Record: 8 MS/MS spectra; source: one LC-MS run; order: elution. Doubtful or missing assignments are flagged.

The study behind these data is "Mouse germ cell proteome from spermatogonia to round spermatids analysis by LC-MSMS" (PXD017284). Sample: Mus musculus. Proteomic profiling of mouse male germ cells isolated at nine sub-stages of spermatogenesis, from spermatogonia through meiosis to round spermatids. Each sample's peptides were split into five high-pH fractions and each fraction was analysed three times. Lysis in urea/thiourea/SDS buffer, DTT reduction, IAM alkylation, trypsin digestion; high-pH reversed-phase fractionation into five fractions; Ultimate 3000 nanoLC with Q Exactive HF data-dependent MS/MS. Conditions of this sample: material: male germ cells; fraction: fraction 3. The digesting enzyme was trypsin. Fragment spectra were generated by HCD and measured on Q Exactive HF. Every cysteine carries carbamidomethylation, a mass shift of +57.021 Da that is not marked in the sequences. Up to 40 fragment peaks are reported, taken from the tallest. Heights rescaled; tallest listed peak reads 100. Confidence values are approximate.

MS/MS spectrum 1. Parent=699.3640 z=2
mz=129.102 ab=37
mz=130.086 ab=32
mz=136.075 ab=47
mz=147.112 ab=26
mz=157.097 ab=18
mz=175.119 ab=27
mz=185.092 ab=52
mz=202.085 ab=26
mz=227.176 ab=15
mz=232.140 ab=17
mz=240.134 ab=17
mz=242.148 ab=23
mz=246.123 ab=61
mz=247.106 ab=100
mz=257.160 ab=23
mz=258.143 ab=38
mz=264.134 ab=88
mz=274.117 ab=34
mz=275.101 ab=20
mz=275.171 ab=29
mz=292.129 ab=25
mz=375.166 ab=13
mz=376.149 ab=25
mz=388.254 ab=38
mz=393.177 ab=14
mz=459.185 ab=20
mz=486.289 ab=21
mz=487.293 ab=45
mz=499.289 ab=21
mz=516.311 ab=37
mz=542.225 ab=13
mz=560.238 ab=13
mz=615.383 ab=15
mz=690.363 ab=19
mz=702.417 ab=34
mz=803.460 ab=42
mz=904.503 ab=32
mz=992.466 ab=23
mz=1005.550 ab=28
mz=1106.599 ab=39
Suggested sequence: QYTTTTSVQLQK (99%)
Monoisotopic mass: 1396.7198 Da; Precursor mass error: -4.5 ppm; Bonds covered: 10 of 11; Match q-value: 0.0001; Organism: Mus musculus
Fragment assignments:
| m/z | ion |
|---|---|
| 147.11 | y1 |
| 275.17 | y2 |
| 388.25 | y3 |
| 516.31 | y4 |
| 615.38 | y5 |
| 702.42 | y6 |
| 803.46 | y7 |
| 904.50 | y8 |
| 1005.55 | y9 |
| 1106.60 | y10 |
| 292.13 | b2 |
| 393.18 | b3 |
| 129.10 | y1-H2O |
| 130.09 | y1-NH3 |
| 257.16 | y2-H2O |
| 258.14 | y2-NH3 |
| 499.29 | y4-NH3 |
| 274.12 | b2-H2O |
| 275.10 | b2-NH3 |
| 375.17 | b3-H2O |
| 376.15 | b3-NH3 |
| 992.47 | b9-H2O |
| 264.13 | a2 |
| 690.36 | p-H2O++ |
| 242.15 | internal QL |
| 136.08 | Imm-Y |

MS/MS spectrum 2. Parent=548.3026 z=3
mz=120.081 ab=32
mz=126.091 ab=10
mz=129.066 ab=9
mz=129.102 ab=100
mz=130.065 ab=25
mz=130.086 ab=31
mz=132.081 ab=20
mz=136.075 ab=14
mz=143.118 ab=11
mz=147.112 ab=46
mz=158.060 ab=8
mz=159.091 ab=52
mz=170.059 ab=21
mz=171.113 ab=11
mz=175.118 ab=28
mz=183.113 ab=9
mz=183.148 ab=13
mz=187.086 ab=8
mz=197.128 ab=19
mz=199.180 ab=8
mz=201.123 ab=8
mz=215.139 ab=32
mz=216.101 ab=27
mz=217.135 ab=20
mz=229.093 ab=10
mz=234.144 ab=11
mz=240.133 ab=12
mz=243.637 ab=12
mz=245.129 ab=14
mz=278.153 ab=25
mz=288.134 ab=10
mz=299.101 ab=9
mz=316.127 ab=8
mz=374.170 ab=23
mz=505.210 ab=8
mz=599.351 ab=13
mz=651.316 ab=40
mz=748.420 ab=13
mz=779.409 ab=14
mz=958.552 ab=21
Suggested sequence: EIINNTPLGSSELKK (60%)
Fragment assignments:
| m/z | ion |
|---|---|
| 147.11 | y1 |
| 748.42 | y7 |
| 958.55 | y9 |
| 129.10 | y1-H2O |
| 130.09 | y1-NH3 |
| 215.14 | a2 |

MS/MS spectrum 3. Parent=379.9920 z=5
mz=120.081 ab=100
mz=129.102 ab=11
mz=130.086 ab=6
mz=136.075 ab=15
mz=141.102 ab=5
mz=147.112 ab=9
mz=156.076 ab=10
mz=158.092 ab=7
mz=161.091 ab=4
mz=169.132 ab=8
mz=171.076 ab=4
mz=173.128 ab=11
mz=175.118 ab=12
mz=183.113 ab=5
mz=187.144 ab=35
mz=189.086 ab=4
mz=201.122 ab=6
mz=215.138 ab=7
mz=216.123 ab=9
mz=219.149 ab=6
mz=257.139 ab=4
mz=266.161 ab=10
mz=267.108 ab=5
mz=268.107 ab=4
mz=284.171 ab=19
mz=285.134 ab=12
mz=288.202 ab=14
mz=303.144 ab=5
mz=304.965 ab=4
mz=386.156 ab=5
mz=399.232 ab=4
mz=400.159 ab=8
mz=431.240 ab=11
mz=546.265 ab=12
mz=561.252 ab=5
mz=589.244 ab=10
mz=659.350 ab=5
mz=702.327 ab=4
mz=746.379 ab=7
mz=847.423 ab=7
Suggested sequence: TLNAHEHFVTSLDFHK (99%)
Monoisotopic mass: 1894.9326 Da; Precursor mass error: -4.7 ppm; Bonds covered: 8 of 15; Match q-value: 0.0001; Organism: Mus musculus
Fragment assignments:
| m/z | ion |
|---|---|
| 147.11 | y1 |
| 284.17 | y2 |
| 431.24 | y3 |
| 216.12 | y3++ |
| 546.27 | y4 |
| 659.35 | y5 |
| 746.38 | y6 |
| 847.42 | y7 |
| 215.14 | b2 |
| 129.10 | y1-H2O |
| 130.09 | y1-NH3 |
| 266.16 | y2-H2O |
| 187.14 | a2 |
| 161.09 | internal TS-CO |
| 171.08 | internal TS-H2O |
| 173.13 | internal VT-CO |
| 183.11 | internal VT-H2O |
| 189.09 | internal TS |
| 201.12 | internal VT |
| 257.14 | internal HF-CO |
| 267.11 | internal HE |
| 285.13 | internal HF |
| 400.16 | internal DFH |
| 120.08 | Imm-F |

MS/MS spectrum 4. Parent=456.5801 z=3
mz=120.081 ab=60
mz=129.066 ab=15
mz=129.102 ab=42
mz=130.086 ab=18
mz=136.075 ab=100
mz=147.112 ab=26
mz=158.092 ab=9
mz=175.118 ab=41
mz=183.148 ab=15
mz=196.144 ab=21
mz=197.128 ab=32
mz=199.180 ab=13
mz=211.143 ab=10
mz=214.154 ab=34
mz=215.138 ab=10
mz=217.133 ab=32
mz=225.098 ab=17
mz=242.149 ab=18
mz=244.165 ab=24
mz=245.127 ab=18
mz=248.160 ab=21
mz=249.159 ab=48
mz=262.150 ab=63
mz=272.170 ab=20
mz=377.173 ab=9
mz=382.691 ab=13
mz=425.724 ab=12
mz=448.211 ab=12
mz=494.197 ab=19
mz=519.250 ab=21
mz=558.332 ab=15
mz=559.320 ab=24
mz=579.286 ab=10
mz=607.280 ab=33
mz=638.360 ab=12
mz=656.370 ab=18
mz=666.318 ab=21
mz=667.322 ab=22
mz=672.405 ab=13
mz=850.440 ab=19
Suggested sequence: YIQIPDSHGIPK (90%)
Monoisotopic mass: 1366.7245 Da; Precursor mass error: -4.4 ppm; Bonds covered: 4 of 11; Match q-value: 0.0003; Organism: Mus musculus
Fragment assignments:
| m/z | ion |
|---|---|
| 147.11 | y1 |
| 244.17 | y2 |
| 638.36 | y6 |
| 850.44 | y8 |
| 425.72 | y8++ |
| 129.10 | y1-H2O |
| 130.09 | y1-NH3 |
| 249.16 | a2 |
| 494.20 | internal PDSHG |
| 607.28 | internal PDSHGI |
| 136.08 | Imm-Y |

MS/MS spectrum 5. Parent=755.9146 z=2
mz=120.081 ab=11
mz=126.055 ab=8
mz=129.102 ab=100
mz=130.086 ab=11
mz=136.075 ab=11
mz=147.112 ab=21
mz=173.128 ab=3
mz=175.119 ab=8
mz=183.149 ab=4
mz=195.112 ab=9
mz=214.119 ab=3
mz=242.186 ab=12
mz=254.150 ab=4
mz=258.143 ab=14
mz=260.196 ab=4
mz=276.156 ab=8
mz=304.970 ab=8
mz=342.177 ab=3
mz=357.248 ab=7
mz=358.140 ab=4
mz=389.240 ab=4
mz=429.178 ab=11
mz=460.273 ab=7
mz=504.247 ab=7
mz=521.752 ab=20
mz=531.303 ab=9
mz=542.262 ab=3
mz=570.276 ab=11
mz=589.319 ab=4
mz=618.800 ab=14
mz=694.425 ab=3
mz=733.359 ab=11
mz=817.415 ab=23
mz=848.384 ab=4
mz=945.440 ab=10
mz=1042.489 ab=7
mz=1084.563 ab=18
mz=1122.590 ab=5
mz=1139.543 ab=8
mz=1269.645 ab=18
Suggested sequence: LKGQGPLPMEAIEK (99%)
Monoisotopic mass: 1509.8225 Da; Precursor mass error: -5.2 ppm; Bonds covered: 8 of 13; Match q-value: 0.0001; Organism: Mus musculus
Fragment assignments:
| m/z | ion |
|---|---|
| 147.11 | y1 |
| 276.16 | y2 |
| 389.24 | y3 |
| 460.27 | y4 |
| 589.32 | y5 |
| 817.42 | y7 |
| 1084.56 | y10 |
| 1269.65 | y12 |
| 242.19 | b2 |
| 694.43 | b7 |
| 1122.59 | b11 |
| 129.10 | y1-H2O |
| 130.09 | y1-NH3 |
| 258.14 | y2-H2O |
| 358.14 | internal PME |
| 429.18 | internal PMEA |
| 542.26 | internal PMEAI |

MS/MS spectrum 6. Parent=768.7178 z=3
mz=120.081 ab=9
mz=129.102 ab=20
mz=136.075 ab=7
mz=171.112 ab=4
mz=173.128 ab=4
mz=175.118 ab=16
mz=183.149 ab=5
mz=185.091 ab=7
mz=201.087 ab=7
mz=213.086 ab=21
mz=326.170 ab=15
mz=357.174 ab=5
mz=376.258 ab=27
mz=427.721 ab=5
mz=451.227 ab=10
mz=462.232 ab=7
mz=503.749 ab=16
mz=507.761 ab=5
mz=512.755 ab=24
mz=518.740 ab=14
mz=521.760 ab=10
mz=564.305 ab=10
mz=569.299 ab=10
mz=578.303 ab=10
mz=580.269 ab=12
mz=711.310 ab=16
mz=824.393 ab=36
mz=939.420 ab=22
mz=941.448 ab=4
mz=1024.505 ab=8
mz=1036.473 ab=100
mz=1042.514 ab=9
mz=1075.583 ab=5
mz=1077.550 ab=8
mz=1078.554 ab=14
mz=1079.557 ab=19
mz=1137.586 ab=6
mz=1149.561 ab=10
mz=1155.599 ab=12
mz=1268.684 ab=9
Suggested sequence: KVDLSHSSSTLLPDLMEFER (99%)
Monoisotopic mass: 2303.1467 Da; Precursor mass error: -6.6 ppm; Bonds covered: 10 of 19; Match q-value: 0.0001; Organism: Mus musculus
Fragment assignments:
| m/z | ion |
|---|---|
| 175.12 | y1 |
| 451.23 | y3 |
| 580.27 | y4 |
| 711.31 | y5 |
| 824.39 | y6 |
| 939.42 | y7 |
| 1036.47 | y8 |
| 518.74 | y8++ |
| 1149.56 | y9 |
| 427.72 | b8++ |
| 1042.51 | b10 |
| 521.76 | b10++ |
| 1155.60 | b11 |
| 578.30 | b11++ |
| 1268.68 | b12 |
| 326.17 | b3-NH3 |
| 462.23 | b9-H2O++ |
| 1024.51 | b10-H2O |
| 512.76 | b10-H2O++ |
| 1137.59 | b11-H2O |
| 569.30 | b11-H2O++ |
| 185.09 | internal PD-CO |
| 213.09 | internal PD |
| 120.08 | Imm-F |

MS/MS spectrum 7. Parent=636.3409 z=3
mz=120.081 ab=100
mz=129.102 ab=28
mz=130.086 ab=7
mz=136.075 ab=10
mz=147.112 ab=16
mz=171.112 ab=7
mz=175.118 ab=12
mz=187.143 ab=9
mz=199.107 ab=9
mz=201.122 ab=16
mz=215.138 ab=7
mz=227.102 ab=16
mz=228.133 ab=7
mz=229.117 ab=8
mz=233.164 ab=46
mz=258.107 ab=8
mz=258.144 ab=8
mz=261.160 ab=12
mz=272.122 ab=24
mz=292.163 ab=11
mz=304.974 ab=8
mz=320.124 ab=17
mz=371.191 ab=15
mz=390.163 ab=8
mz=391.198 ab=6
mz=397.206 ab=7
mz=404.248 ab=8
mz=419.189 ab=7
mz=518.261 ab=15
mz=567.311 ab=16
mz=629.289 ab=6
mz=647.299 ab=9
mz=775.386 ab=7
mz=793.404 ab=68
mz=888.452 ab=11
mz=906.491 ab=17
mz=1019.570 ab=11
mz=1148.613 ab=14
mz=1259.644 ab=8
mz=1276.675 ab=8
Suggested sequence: LFGDVVQELLPEYKEK (99%)
Monoisotopic mass: 1906.0088 Da; Precursor mass error: -4.1 ppm; Bonds covered: 9 of 15; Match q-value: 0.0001; Organism: Mus musculus
Fragment assignments:
| m/z | ion |
|---|---|
| 147.11 | y1 |
| 404.25 | y3 |
| 567.31 | y4 |
| 793.40 | y6 |
| 397.21 | y6++ |
| 906.49 | y7 |
| 1019.57 | y8 |
| 1148.61 | y9 |
| 1276.68 | y10 |
| 261.16 | b2 |
| 129.10 | y1-H2O |
| 130.09 | y1-NH3 |
| 258.14 | y2-H2O |
| 775.39 | y6-H2O |
| 1259.64 | y10-NH3 |
| 233.16 | a2 |
| 199.11 | internal PE-CO |
| 227.10 | internal PE |
| 228.13 | internal VQ |
| 258.11 | internal QE |
| 272.12 | internal GDV |
| 292.16 | internal YK |
| 320.12 | internal FGD |
| 371.19 | internal QEL |
| 390.16 | internal PEY |
| 419.19 | internal FGDV |
| 518.26 | internal PEYK |
| 647.30 | internal PEYKE |
| 120.08 | Imm-F |
| 136.08 | Imm-Y |

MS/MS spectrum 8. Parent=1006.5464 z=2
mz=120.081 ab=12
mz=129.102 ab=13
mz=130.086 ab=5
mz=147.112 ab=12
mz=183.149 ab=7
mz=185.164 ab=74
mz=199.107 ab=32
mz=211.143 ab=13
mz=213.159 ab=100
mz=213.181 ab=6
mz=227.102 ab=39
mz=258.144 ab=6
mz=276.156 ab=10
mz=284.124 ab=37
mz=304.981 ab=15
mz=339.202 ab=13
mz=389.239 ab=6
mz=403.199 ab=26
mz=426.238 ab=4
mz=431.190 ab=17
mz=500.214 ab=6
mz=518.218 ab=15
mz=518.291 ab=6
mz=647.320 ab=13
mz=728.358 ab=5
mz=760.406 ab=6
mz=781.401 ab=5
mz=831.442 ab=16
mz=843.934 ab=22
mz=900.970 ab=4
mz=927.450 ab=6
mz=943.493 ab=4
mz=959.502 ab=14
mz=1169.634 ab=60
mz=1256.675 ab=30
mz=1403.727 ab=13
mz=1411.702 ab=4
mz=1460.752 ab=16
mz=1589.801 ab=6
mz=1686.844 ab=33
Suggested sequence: IVLPEGFSPIQALEELEK (99%)
Monoisotopic mass: 2011.0878 Da; Precursor mass error: -4.7 ppm; Bonds covered: 15 of 17; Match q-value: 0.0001; Organism: Mus musculus
Fragment assignments:
| m/z | ion |
|---|---|
| 147.11 | y1 |
| 276.16 | y2 |
| 389.24 | y3 |
| 518.29 | y4 |
| 647.32 | y5 |
| 760.41 | y6 |
| 831.44 | y7 |
| 959.50 | y8 |
| 1169.63 | y10 |
| 1256.68 | y11 |
| 1403.73 | y12 |
| 1460.75 | y13 |
| 1589.80 | y14 |
| 1686.84 | y15 |
| 843.93 | y15++ |
| 213.16 | b2 |
| 129.10 | y1-H2O |
| 130.09 | y1-NH3 |
| 258.14 | y2-H2O |
| 185.16 | a2 |
| 183.15 | internal LP-CO |
| 199.11 | internal PE-CO |
| 211.14 | internal LP |
| 227.10 | internal PE |
| 284.12 | internal PEG |
| 339.20 | internal PIQ |
| 431.19 | internal PEGF |
| 120.08 | Imm-F |